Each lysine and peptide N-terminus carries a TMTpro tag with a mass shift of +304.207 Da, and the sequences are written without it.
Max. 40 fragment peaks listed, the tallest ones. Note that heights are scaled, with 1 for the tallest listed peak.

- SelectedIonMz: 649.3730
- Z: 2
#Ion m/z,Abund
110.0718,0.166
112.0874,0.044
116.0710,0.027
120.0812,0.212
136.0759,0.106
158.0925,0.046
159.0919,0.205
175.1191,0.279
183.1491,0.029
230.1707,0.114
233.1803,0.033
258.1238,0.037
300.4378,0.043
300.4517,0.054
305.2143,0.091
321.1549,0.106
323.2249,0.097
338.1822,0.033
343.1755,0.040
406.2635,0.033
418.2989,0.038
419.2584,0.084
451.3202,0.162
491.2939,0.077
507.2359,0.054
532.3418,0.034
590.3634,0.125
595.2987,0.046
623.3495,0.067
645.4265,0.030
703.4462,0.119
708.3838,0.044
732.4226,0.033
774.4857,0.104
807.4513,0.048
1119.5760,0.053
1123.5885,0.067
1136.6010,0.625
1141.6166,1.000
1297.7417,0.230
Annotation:
- y1+ +R, 175.1191
- y2+ +Y, 338.1822
- y4+ +AW, 595.2987
- y5+ +L, 708.3838
- y6+ +V, 807.4513
- b1+ +W, 491.2939
- b2+ +V, 590.3634
- b3+ +L, 703.4462
- b4+ +A, 774.4857
- y1-NH3+, 158.0925
- y2-NH3+, 321.1549
- y3-NH3+, 507.2359
- precursor+, 1297.7417
- immonium R-NH3, 112.0874
- immonium Y, 136.0759
- immonium W, 159.0919
- tag ion, 305.2143
Peptide candidates:
1) WVLAWYR | firm, 99%
Modified residues: only the fixed ones; Formula: C59[13C]7H93N13[15N]2O12; Explained intensity: 36%; Bonds covered: 6 of 6; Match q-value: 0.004; Protein match: Mannosyl-oligosaccharide glucosidase (MOGS, Q13724); Position in protein: 61-67; Neutral mass: 1296.731 Da

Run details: The sample derives from Homo sapiens. Digestion was done with trypsin. Instrument of acquisition: Q Exactive HF-X. Processing: isotope clusters collapsed and converted to charge 1; other peaks left as measured.